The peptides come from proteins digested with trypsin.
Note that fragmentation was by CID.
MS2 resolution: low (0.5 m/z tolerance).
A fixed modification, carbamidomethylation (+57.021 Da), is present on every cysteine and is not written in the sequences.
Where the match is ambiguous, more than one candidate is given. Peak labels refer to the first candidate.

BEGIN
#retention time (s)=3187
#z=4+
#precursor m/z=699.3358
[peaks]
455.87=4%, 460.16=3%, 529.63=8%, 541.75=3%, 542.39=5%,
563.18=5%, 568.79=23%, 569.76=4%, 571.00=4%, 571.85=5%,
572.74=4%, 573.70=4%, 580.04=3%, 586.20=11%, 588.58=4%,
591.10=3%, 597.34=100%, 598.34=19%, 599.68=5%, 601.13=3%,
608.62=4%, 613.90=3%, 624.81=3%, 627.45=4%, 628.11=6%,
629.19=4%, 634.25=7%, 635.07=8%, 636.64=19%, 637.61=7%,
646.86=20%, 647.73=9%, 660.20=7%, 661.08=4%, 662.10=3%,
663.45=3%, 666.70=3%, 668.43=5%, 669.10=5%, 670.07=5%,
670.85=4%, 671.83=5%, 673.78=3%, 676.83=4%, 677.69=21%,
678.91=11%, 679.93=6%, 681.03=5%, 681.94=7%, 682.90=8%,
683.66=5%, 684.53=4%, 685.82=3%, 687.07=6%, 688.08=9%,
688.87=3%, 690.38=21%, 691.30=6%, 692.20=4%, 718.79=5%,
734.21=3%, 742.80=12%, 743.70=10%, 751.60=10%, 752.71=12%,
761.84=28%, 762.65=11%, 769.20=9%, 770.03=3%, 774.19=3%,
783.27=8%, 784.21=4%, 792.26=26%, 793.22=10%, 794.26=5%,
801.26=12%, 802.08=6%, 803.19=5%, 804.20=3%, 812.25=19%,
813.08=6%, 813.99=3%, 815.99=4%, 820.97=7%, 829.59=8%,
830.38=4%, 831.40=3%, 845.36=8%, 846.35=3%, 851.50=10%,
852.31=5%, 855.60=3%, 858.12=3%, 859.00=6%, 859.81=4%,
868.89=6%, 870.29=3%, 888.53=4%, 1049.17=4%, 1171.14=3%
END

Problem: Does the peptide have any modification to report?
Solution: Yes. Mods: oxidation on M9.

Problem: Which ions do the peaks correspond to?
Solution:
b9²⁺: 529.63
y10²⁺: 568.79
b10²⁺: 586.20
y11²⁺: 597.34
b11²⁺: 636.64
y12²⁺: 646.86
b13-H2O²⁺: 742.80
y14²⁺: 761.84
b14²⁺: 801.26
b22³⁺ or y15²⁺: 812.25
y23³⁺: 851.50

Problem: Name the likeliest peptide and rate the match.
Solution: LESGHEEEM[+15.9949]LTETVGPEHIAEVVSR (0.99)

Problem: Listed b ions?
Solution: b9, b10, b11 and b14.

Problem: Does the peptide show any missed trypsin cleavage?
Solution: No missed sites.

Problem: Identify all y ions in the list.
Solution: y10, y11, y12, y14 and y23.

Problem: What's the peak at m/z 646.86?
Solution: The signal at m/z 646.86 corresponds to y12²⁺, namely the last 12 residues (VGPEHIAEVVSR), charge 2+.